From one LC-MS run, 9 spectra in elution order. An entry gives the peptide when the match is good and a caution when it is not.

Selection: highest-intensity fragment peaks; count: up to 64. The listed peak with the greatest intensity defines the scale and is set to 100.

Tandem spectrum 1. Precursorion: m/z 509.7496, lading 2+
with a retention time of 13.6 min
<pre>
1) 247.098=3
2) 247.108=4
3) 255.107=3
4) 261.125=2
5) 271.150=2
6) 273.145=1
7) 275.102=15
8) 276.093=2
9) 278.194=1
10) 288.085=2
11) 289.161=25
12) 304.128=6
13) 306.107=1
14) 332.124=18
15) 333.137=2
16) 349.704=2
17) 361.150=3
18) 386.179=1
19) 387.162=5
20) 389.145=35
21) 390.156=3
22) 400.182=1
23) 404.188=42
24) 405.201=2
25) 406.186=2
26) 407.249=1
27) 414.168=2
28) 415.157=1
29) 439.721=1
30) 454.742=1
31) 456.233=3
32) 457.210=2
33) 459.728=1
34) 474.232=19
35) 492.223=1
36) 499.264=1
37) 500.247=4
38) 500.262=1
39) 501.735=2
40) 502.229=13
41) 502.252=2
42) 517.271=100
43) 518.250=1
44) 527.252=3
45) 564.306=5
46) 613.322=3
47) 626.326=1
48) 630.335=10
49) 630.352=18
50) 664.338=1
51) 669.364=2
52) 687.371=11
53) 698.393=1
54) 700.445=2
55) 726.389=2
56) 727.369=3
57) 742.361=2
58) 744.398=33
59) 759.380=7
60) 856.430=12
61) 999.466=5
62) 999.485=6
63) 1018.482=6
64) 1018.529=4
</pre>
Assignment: [Glu->pyro-Glu]-EYGGLLDNR
Probability correct: 75%
Labelled peaks:
- 517.27: y4
- 404.19: y3
- 389.15: b4
- 744.40: y7
- 289.16: y2
- 474.23: a5
- 332.12: b3
- 630.35: y5
- 275.10: b2
- 502.23: b5
- 687.37: y6
- 304.13: a3
- 387.16: y3-NH3
- 247.11: a2
- 500.25: y4-NH3
- 613.32: y5-NH3
- 727.37: y7-NH3
- 361.15: a4
- 726.39: y7-H2O
- 271.15: y2-H2O
- 669.36: y6-H2O
- 499.26: y4-H2O
- 386.18: y3-H2O

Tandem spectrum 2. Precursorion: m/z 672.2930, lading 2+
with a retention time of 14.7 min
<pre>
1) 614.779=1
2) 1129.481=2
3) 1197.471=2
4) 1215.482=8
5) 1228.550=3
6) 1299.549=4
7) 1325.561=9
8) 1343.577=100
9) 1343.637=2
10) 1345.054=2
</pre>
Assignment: DVTVEEVNAAMK, carrying a calcium ion in place of two protons (+37.947 Da) at an undetermined site
Probability correct: 40%
Labelled peaks:
- 1343.58: parent
- 1228.55: y11
- 1197.47: b11
- 1129.48: y10
- 614.78: y11++

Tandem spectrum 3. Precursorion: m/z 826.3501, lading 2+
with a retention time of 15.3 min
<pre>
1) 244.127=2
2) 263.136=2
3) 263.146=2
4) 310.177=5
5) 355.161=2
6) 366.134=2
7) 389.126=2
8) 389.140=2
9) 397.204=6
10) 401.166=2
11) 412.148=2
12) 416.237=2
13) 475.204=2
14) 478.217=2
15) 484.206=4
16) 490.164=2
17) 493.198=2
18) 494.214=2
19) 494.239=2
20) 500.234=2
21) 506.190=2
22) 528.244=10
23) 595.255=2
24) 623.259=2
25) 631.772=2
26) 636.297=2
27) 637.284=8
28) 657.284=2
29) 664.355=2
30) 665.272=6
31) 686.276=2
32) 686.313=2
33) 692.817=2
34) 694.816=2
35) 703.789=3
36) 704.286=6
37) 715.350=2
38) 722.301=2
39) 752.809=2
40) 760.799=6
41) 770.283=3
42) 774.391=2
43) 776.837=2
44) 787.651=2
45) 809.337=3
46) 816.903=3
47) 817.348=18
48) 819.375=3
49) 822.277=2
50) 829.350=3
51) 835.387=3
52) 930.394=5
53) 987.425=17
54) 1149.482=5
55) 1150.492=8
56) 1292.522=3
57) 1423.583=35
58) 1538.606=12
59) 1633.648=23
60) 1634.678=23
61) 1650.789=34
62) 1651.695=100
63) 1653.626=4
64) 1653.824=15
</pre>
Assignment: IDN[Deamidated]GTYGIC[Carbamidomethyl]EMSYK
Probability correct: 98%
Protein match: Transcriptional regulator, TraR/DksA family (Amuc_0096, B2ULP7) | Stretches of unproven order: N3-G4, Y13-K14
Labelled peaks:
- 1651.70: parent
- 1423.58: y12
- 817.35: parent-H2O++
- 987.43: y8
- 1538.61: y13
- 528.24: y4
- 1150.49: y9
- 637.28: a6
- 397.20: y3
- 760.80: y13-H2O++
- 665.27: b6
- 704.29: b7-H2O
- 930.39: y7
- 310.18: y2
- 484.21: b5-H2O
- 835.39: b8
- 703.79: y12-NH3++
- 494.21: y8++
- 657.28: y5
- 722.30: b7
- 401.17: b4
- 389.13: internal DN[Deamidated]GT

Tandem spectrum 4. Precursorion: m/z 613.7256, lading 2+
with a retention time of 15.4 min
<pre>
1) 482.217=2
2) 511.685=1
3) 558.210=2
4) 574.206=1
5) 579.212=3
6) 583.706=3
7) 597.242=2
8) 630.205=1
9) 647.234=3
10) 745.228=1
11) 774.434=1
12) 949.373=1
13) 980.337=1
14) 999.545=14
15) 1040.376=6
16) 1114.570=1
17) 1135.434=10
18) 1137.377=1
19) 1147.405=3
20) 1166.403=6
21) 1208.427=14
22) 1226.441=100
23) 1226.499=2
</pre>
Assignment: ADYIEDFC[Carbamidomethyl]R, carrying a calcium ion in place of two protons (+37.947 Da) at an undetermined site
Probability correct: 40%
Labelled peaks:
- 1226.44: parent
- 1040.38: y7
- 482.22: y3
- 597.24: y4
- 630.21: b5
- 745.23: b6
- 511.69: y7-H2O++

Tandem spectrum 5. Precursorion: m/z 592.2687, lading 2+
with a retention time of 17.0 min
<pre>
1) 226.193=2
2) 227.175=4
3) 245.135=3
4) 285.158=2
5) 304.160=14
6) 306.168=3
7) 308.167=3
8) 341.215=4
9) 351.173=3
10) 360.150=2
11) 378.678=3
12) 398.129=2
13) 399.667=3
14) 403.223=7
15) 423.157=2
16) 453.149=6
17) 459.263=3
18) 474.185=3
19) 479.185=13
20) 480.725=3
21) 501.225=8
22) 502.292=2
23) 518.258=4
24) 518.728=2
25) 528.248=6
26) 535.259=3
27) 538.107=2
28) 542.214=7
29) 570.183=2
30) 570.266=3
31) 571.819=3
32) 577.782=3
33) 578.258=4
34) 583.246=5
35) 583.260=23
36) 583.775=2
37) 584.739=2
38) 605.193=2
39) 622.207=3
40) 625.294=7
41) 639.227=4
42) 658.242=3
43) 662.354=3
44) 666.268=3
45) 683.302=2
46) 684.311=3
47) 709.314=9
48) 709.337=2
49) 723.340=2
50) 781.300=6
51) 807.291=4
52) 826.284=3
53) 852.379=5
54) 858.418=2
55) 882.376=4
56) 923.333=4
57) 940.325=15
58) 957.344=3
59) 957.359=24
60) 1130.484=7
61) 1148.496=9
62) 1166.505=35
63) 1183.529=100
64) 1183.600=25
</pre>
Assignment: LINWDDVER, carrying an aluminium ion in place of three protons (+23.958 Da) at an undetermined site
Probability correct: 90%
Protein match: Superoxide dismutase (Amuc_1592, B2ULM5)
Labelled peaks:
- 1183.53: parent
- 957.36: y7
- 583.26: parent-H2O++
- 940.33: y7-NH3
- 304.16: y2
- 479.19: y7++
- 403.22: y3
- 625.29: b5-NH3
- 542.21: y4
- 781.30: b6
- 227.18: b2
- 639.23: y5-H2O
- 341.22: b3
- 826.28: y6-NH3

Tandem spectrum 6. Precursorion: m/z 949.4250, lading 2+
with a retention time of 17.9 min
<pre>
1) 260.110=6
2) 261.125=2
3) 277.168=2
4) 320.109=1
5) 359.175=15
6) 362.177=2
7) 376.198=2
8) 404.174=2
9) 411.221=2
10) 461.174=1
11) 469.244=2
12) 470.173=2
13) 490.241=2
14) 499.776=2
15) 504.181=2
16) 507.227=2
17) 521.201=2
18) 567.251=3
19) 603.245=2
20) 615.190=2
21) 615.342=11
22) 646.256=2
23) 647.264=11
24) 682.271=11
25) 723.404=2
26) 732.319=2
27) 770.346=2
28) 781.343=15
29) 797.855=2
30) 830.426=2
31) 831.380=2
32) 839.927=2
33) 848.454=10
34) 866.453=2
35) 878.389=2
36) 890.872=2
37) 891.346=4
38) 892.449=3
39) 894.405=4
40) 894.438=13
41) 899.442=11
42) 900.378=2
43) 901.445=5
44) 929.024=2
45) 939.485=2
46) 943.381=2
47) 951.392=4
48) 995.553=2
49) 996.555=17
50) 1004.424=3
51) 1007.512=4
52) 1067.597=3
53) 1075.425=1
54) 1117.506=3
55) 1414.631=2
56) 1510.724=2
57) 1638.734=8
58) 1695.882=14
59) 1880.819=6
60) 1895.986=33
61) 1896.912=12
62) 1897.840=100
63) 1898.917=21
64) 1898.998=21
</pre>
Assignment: VC[Carbamidomethyl]VC[Carbamidomethyl]GADEIIVDYNN[Deamidated]R
Probability correct: 60%
Other contenders: VC[Carbamidomethyl]VC[Carbamidomethyl]GADEIIVDYN[Deamidated]NR - 35%
Protein match: Pyruvate, phosphate dikinase (Amuc_1974, B2UNS1)
Labelled peaks (top candidate):
- 1897.84: parent
- 359.18: b3
- 781.34: y6
- 894.44: y7
- 647.26: b6
- 682.27: y5
- 1638.73: y14
- 260.11: b2
- 1007.51: y8
- 891.35: b8
- 567.25: y4
- 1004.42: b9
- 1117.51: b10
- 770.35: y13++
- 890.87: y15-H2O++

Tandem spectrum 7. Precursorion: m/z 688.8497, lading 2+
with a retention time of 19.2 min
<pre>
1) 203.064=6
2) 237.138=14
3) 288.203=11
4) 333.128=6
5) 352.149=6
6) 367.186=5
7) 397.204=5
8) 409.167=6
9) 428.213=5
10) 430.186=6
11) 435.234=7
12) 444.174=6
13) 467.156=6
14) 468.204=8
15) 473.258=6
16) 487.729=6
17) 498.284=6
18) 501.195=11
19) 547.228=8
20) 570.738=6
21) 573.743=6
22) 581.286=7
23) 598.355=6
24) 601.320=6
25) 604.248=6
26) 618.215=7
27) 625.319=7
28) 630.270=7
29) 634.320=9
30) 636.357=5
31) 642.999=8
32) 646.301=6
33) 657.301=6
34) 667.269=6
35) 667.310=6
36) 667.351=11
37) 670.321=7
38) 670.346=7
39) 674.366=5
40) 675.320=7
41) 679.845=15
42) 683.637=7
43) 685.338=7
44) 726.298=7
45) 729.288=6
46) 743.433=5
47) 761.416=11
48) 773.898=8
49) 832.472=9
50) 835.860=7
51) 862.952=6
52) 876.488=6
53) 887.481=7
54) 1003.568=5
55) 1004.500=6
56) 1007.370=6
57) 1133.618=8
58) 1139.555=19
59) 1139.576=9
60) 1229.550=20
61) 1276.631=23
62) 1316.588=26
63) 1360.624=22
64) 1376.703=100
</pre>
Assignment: unknown

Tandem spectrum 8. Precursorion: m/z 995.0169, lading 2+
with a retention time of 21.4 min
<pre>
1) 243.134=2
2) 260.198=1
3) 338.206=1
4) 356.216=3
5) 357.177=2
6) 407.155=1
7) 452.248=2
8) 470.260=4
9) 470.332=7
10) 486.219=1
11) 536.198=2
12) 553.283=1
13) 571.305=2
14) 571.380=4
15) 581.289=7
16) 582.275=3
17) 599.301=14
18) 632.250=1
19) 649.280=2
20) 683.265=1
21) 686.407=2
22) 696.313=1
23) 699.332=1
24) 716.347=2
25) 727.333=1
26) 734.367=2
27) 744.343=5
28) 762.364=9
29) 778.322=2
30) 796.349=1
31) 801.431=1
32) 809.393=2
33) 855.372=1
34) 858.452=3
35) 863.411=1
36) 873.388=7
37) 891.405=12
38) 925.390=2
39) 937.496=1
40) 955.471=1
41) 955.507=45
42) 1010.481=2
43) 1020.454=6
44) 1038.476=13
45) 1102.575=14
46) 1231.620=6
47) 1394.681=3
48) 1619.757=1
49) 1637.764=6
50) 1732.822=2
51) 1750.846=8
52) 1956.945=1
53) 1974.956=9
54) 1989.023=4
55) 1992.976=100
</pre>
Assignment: NLGQALVTPYLEDGTLER
Probability correct: 45%
Other contenders: LDTIGLTGSRYC[Carbamidomethyl]GHIIGR - 10%
Labelled peaks (top candidate):
- 1989.02: parent

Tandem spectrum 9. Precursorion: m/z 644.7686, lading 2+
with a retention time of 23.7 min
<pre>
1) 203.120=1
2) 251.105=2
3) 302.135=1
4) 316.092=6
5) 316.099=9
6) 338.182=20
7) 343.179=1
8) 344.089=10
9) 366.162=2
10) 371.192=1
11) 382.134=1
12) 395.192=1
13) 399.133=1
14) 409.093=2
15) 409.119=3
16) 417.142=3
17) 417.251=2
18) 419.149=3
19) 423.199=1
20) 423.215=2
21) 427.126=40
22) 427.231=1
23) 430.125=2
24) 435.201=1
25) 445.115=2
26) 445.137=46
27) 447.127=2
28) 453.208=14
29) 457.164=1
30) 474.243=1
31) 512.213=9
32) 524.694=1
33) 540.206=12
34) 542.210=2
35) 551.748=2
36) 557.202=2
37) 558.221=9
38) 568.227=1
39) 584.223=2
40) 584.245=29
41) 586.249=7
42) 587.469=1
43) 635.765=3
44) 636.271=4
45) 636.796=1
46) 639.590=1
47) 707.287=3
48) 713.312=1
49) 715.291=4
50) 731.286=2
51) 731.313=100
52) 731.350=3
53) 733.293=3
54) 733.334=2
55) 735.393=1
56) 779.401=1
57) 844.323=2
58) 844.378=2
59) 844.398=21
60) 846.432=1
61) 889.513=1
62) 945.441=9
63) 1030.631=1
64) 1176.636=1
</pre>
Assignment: C[Pyro-carbamidomethyl]AETLFMDYR
Probability correct: 70%
Labelled peaks:
- 731.31: y5
- 445.14: b4
- 427.13: b4-H2O
- 584.25: y4
- 844.40: y6
- 338.18: y2
- 453.21: y3
- 540.21: b5-H2O
- 344.09: b3
- 316.10: a3
- 558.22: b5
- 945.44: y7
- 636.27: parent-H2O++ 13C
- 417.14: a4
- 635.77: parent-H2O++
- 366.16: y5++
- 557.20: internal FMDY
- 302.14: internal AET
- 435.20: y3-H2O
- 713.31: y5-H2O

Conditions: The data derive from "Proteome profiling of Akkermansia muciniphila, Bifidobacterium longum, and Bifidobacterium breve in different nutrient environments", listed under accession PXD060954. The sample is from Akkermansia muciniphila ATCC BAA-835. The sample: strain: ATCC BAA-835; treatment: monoculture; medium: BHI base medium; material: cell pellet; time: 24 h. Proteins were subjected to digestion with trypsin. The spectra were recorded on timsTOF Pro.